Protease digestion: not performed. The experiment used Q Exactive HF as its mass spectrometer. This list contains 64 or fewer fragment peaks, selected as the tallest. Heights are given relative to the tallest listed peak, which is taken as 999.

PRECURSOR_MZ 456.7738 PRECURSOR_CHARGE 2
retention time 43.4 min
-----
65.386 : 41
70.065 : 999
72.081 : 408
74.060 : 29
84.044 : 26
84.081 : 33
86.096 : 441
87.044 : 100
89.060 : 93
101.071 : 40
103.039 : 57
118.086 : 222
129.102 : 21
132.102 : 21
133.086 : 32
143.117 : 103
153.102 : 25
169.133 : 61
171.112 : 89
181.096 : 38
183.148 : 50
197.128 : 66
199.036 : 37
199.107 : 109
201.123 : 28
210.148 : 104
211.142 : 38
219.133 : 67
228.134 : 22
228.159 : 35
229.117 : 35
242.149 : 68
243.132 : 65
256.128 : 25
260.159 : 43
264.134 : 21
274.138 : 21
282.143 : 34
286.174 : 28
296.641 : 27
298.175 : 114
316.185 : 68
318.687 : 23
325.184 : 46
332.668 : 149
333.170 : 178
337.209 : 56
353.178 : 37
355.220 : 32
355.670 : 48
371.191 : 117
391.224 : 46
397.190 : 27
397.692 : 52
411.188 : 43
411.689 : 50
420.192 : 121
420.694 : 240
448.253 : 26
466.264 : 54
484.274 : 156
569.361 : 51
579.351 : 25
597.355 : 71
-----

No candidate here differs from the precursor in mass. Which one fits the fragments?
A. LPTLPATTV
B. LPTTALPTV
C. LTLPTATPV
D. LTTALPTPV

Answer: B, LPTTALPTV.

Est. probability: 0.90
Ion assignments: {"Imm-P": 70.065, "Imm-L/I": 86.096, "Imm-V": 72.081, "y1": 118.086, "b5": 484.274, "int(PTTA)": 371.191, "y3-H2O": 298.175, "int(PT)": 199.107, "int(PT-CO)": 171.112, "b6": 597.355, "y3": 316.185, "y2": 219.133, "b5-H2O": 466.264, "a6": 569.361, "a2": 183.148, "int(PT-H2O)": 181.096, "b2": 211.142, "Imm-T": 74.060, "int(TAL)": 286.174, "y2-H2O": 201.123, "precursor-NH3(2+)": 448.253, "b6-H2O": 579.351, "int(TTA-H2O)": 256.128, "int(TTA)": 274.138}